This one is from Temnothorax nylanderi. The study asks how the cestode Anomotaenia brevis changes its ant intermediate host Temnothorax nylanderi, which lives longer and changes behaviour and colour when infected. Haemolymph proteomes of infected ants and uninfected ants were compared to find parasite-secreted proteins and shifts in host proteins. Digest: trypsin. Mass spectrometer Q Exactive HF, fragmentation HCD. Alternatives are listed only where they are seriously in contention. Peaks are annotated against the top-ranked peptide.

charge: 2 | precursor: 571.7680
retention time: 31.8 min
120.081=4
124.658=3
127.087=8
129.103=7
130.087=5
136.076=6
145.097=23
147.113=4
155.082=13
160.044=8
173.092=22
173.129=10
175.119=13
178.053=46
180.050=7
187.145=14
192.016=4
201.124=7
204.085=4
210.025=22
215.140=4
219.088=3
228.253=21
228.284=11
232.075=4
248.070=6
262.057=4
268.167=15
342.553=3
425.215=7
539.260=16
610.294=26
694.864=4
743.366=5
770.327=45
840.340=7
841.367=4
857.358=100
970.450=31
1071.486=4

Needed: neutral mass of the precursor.
In daltons, 1141.521, from (m/z − 1.00728) × 2.

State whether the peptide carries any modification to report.
The answer is yes: carbamidomethylation on C5.

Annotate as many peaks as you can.
  175.119 y1
  425.215 y3
  539.260 y4
  610.294 y5
  770.327 y6
  857.358 y7
  970.450 y8
  1071.486 y9
  173.092 b2
  840.340 y7-NH3
  155.082 b2-H2O
  268.167 b3-H2O
  145.097 a2
  173.129 internal-LS-CO
  187.145 internal-TL-CO
  201.124 internal-LS
  215.140 internal-TL
  232.075 internal-C[+57.0215]A
  248.070 internal-SC[+57.0215]
  136.076 imm Y

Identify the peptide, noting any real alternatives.
ATLSC[+57.0215]ANSYR
Chance of being right: 99%
Close rivals: -